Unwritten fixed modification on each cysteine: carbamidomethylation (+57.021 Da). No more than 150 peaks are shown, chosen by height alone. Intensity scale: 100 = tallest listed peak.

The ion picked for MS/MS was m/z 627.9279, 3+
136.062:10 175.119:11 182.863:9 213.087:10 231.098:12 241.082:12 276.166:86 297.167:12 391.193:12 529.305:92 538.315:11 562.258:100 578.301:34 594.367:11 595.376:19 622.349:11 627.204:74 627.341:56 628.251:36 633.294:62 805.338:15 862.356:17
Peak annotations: 175.119 y1 +R, 276.166 y2 +T, 391.193 y3 +D, 562.258 y5 +GN, 633.294 y6 +A, 805.338 y8 +GD, 862.356 y9 +G, 241.082 b2-H2O, 231.098 a2
Sequences that fit: {"EEENKSSSEGGDAGNDTR": "90%"}
Molecular formula: C70H112N24O37; Theoretical neutral mass: 1880.7620 Da; Share of listed intensity explained: 46%; Cleavages seen: 7 of 17; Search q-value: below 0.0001; Neutral mass: 1880.762 Da

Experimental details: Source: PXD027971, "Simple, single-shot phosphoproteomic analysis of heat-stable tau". Species listed for the study: Macaca mulatta and Rattus norvegicus. Experimental condition: material: dorsolateral prefrontal cortex; time: 19.5 years of age; age group: aged, low tau phosphorylation; extract: heat-stable fraction, TiO2 phosphopeptide enrichment. Digestion of the proteins employed trypsin. The instrument in this experiment was Q Exactive.